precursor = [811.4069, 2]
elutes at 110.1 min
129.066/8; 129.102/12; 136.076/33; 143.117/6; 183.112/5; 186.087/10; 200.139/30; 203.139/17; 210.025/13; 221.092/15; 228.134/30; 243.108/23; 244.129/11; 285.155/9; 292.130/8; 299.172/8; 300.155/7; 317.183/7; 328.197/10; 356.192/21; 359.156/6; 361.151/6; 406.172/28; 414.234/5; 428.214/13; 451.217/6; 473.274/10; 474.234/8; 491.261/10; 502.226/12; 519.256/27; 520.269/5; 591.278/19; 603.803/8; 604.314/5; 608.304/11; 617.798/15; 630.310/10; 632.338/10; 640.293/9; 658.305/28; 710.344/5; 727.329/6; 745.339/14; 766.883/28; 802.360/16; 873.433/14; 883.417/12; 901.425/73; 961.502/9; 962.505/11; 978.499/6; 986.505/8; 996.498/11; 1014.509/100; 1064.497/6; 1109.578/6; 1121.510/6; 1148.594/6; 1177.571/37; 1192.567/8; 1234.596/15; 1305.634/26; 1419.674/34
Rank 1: KDDEGLSGVIYGANLA (near certain)
PTMs: none
Chemical formula: C70H112N18O26
Precursor error: -0.2 ppm
Share of listed intensity explained: 77%
Observed mass: 1620.799 Da
Stretches of unproven order: K1-D2, E4-L6
Assignments:
1014.509	b10
901.425	b9
1177.571	b11
1419.674	b14
136.076	imm(Y)
228.134	internal-NL
200.139	internal-NL-CO
658.305	b6
766.883	b15^2
406.172	internal-YGAN
1305.634	b13
243.108	internal-GAN
356.192	internal-GANL
591.278	y6-NH3
203.139	y2
802.360	b8
1234.596	b12
221.092	internal-YG
617.798	b12^2
873.433	a9
745.339	b7
428.214	y5-NH3
883.417	b9-H2O
996.498	b10-H2O
244.129	b2
608.304	y6
630.310	a6
186.087	internal-AN
640.293	b6-H2O
299.172	y3-H2O
129.066	internal-GA
292.130	internal-YGA
317.183	y3
300.155	y3-NH3
727.329	b7-H2O
359.156	b3
451.217	b9^2
710.344	b14^2

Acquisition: Species: Pseudomonas aeruginosa PAO1. Sample conditions: strain: PAO1; material: cell lysate; medium: iron-starvation medium. The peptides come from proteins digested with trypsin. Instrument = Q Exactive.